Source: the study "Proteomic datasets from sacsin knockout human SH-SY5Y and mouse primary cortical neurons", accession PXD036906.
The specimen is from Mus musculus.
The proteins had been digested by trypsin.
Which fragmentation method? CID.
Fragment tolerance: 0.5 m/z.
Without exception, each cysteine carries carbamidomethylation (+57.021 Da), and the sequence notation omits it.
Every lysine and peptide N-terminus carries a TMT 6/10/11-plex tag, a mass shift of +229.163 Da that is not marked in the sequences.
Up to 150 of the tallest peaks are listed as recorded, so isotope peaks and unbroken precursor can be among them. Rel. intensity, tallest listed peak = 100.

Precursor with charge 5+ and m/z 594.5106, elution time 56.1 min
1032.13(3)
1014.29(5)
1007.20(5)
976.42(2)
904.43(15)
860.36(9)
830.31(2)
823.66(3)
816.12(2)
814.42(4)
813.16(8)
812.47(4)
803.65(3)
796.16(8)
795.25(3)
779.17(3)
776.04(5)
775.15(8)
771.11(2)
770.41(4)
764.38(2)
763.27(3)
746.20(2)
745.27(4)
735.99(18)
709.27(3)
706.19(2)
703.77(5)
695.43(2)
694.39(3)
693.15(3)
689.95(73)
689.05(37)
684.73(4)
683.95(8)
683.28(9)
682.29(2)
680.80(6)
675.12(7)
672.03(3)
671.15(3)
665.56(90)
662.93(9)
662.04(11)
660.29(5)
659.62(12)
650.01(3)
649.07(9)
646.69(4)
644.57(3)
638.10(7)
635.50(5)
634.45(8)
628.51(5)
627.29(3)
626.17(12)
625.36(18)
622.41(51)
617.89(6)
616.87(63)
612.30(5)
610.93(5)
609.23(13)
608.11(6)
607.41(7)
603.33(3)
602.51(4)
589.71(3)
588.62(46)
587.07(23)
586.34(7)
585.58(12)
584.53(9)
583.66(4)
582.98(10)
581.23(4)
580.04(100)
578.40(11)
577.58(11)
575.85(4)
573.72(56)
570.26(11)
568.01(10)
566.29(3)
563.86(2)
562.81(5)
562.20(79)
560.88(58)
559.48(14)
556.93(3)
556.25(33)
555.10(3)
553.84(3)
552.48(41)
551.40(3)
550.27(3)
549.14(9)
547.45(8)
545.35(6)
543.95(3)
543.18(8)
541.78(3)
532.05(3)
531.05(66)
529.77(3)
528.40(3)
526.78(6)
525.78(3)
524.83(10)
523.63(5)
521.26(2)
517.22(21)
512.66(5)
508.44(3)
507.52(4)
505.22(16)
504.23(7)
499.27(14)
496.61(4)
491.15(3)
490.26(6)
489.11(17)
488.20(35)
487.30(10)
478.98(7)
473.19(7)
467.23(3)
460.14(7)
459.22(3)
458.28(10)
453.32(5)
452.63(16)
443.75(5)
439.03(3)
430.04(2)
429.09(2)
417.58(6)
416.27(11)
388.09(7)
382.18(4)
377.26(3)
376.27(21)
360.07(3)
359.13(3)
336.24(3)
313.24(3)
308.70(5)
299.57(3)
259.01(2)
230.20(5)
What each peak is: 376.27 = y1 +K, 505.22 = y2 +E, 634.45 = y3 +E, 560.88 = y5++ +KE, 625.36 = y6++ +E, 689.95 = y7++ +E, 622.41 = y9+++ +EK, 665.56 = y10+++ +E, 689.05 = y11+++ +A, 458.28 = b2 +EV, 545.35 = b3 +S, 660.29 = b4 +D, 904.43 = b6 +DE, 860.36 = b11++, 487.30 = y2-H2O, 517.22 = a3, 377.26 = y1 isotope, 459.22 = b2 isotope
Candidates, best first:
1) EVSDDEAEEKEEKEEEK, probability 99%
PTMs: only the fixed ones | Elemental formula: C114[13C]16H210N24[15N]4O49 | Precursor mass error: -1.8 ppm | Protein's organism: Mus musculus | Observed mass: 2967.517 Da